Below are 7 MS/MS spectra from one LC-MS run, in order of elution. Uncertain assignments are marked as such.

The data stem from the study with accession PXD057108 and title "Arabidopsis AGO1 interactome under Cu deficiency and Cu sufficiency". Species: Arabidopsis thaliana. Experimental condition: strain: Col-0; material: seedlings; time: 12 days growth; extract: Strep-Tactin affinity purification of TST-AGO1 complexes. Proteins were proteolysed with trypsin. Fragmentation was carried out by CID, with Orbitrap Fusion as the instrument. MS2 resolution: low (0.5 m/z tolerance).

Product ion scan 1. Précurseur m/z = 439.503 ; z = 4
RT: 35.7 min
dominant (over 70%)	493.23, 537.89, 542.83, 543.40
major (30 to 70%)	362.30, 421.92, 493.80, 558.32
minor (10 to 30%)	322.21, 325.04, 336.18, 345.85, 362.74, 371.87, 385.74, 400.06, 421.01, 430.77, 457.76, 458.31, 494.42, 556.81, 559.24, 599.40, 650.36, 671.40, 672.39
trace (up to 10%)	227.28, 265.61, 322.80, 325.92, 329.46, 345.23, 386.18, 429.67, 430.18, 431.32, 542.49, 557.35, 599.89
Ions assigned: none made
Match: no peptide assigned

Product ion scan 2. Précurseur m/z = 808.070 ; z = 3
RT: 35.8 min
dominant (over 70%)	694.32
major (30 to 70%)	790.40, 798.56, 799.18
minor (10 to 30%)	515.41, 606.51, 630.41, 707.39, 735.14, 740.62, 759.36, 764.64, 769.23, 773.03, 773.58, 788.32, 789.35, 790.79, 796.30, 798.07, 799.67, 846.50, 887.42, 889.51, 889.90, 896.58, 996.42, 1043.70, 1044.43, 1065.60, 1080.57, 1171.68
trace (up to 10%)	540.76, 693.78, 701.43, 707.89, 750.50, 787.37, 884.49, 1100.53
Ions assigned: 630.41 y5 | 1080.57 y9 | 540.76 y9^2 | 889.90 y15^2 | 996.42 y17^2 +NV | 740.62 y19^3 +ID | 896.58 b16^2 | 887.42 b16-18^2
Match: MAIDNVSPEKQQPDTHVVQER via the M+1 peak
P(correct): 0.45

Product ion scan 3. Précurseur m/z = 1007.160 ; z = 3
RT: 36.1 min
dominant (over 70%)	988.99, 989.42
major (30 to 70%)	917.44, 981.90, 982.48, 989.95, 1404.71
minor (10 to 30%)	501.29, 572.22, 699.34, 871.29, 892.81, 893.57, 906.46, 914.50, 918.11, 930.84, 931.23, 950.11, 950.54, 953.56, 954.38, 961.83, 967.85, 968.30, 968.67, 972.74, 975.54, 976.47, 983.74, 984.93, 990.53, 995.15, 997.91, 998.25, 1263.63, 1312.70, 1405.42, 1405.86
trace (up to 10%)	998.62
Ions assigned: 501.29 y4 | 1404.71 y12 | 699.34 b13-18^2 | 572.22 y5 or b5
Match: EISQNEKELGEASAKPSEQEYVAPEQK via the M+1 peak
P(correct): 0.60

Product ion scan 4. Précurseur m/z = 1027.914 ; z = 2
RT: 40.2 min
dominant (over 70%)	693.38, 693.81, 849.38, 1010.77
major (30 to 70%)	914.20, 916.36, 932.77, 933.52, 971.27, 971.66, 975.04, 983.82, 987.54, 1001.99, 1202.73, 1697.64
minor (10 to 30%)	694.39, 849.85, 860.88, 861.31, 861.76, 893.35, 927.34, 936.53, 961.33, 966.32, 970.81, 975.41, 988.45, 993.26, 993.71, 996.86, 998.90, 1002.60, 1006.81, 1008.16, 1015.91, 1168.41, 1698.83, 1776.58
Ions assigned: 1776.58 b16-17
Match: GQGYNNGYANQDSNM(+15.99)YATA
P(correct): 0.55

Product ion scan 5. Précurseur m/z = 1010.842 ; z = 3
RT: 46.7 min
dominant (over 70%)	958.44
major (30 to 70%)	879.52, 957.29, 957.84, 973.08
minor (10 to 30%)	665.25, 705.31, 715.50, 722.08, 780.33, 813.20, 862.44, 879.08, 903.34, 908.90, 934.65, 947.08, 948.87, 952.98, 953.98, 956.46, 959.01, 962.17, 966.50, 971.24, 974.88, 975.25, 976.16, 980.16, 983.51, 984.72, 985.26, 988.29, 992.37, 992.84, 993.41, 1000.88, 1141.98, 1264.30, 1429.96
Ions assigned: 705.31 y6 | 715.50 b15-18^2
Match: TASATNGIFRGTQAASSGGNALQYEFGKPK via the M+1 peak
P(correct): 0.40
Alternative assignments: TASATN(+0.98)GIFRGTQAASSGGNALQYEFGKPK, 0.15

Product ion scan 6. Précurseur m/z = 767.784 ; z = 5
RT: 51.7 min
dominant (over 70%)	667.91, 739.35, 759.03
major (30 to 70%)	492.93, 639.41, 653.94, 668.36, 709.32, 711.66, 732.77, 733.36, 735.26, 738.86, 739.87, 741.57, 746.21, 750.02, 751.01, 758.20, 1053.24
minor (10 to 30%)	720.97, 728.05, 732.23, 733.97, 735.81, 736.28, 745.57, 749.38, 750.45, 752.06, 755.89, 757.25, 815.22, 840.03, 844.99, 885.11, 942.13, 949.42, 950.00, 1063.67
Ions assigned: none made
Match: no reliable match

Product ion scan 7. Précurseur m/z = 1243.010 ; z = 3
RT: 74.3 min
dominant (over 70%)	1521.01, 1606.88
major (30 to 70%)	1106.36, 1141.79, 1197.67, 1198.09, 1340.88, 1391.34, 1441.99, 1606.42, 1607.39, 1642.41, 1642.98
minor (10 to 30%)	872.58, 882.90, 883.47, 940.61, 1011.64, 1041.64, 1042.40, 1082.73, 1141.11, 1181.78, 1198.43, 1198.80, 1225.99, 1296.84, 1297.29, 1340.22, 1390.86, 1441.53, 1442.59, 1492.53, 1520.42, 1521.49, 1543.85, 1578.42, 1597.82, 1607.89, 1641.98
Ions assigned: 883.47 y8 | 940.61 y9 +G | 1011.64 y10 +A | 1082.73 y11 +A | 1181.78 y12 +V | 1041.64 y21^2 | 1141.11 y23^2 +AQ | 1198.09 y24^2 +L | 1296.84 y26^2 +VV | 1340.22 y27^2 +S | 1441.53 y29^2 +TT | 1520.42 y31^2 +GT | 1606.88 y33^2 +GD | 1641.98 y34^2 +A | 1390.86 y28^2 or y14-18
Match: TNDLAGDGTTTSVVLAQGFIAEGVKVVAAGANPVLITR via the M+1 peak
P(correct): 0.80
Alternative assignments: TNDLAGDGTTTSVVLAQ(+0.98)GFIAEGVKVVAAGANPVLITR, 0.10